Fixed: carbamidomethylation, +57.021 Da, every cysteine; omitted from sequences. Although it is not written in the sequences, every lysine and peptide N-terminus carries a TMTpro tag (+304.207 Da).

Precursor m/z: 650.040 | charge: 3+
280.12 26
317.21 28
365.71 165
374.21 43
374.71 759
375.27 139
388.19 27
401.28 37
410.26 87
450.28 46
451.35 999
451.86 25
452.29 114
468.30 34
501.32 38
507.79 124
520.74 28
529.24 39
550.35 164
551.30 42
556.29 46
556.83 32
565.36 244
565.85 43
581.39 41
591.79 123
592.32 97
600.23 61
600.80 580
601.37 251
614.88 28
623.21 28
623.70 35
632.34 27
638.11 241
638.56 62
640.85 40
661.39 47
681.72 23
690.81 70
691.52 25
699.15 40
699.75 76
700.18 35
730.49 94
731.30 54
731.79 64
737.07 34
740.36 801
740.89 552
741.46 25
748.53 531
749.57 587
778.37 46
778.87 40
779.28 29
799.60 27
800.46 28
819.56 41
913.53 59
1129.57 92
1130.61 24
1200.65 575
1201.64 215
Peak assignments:
y1 +K	451.35
y2 +V	550.35
y4 +PT	748.53
y4++	374.71
y5 +A	819.56
y5++	410.26
y11++	740.89
b1 +Y	468.30
b2 +L	581.39
b4 +AF	799.60
b5 +N	913.53
b6++ +T	507.79
b7 +D	1129.57
b7++	565.36
b8 +A	1200.65
b8++	600.80
b11++ +PTV	749.57
y4-H2O	730.49
b7-H2O++	556.29
b8-H2O++	591.79
y2 iso1	551.30
y4-H2O iso1	731.30
b7 iso1	1130.61
b8 iso1	1201.64
Peptide: YLAFNTDAPTVK
ID confidence: 99%
Chemical formula: C78[13C]14H144N16[15N]4O25; Cleavages seen: 9 of 11; Protein match: Putative lipoprotein oligopeptide binding protein (KY5_1458c, A0A291Q4Q0); Position in protein: 291-302; Taxon: Streptomyces formicae; Measured neutral mass: 1947.098 Da; Order not fixed by the main ion series: A3-F4, P9-T10

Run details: Organism(s): Streptomyces formicae. The peptides come from proteins digested with trypsin. Recorded with CID fragmentation (instrument: Orbitrap Eclipse). The fragment scans are low resolution (about ±0.5 m/z).